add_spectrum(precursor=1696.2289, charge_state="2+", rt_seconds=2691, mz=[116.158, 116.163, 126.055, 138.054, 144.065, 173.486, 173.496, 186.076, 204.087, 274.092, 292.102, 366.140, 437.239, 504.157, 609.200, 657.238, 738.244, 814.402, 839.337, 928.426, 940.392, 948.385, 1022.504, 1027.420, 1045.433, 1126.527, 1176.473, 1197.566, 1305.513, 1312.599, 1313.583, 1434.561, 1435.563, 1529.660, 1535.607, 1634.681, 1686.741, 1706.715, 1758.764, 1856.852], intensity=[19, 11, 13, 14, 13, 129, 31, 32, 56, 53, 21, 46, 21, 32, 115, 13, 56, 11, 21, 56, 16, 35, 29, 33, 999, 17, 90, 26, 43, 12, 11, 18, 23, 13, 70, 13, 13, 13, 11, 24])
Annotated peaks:
ion	m/z
y6	609.200
y7 +E	738.244
y9 +PL	948.385
y10 +P	1045.433
y11 +M	1176.473
y12 +E	1305.513
y13 +E	1434.561
y14 +T	1535.607
y15 +V	1634.681
b9	928.426
b11 +PT	1126.527
b12 +A	1197.566
b13 +D	1312.599
b17	1686.741
b19 +AV	1856.852
y10-H2O	1027.420
int PPLE	437.239
y13 M+1	1435.563
Assignment: LGLGIDEDDPTADDTSAAVTEEMPPLEGDDDTS
ID confidence: high
Theoretical neutral mass: 3390.4304 Da
Cleavages seen: 14 of 32
Protein: Heat shock protein HSP 90-alpha (HSP90AA1, P07900)
Measured neutral mass: 3390.443 Da
Specificity: one end was not made by the enzyme
Order not shown by the fragments: L1-D9, P10-T11, D14-A17, P25-L26, G28-S33

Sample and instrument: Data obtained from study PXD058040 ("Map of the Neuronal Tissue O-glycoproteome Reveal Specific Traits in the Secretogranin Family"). The biological source of the sample is Homo sapiens. The proteins underwent trypsin digestion. Peptides were fragmented with HCD and the spectra were recorded on Orbitrap Fusion.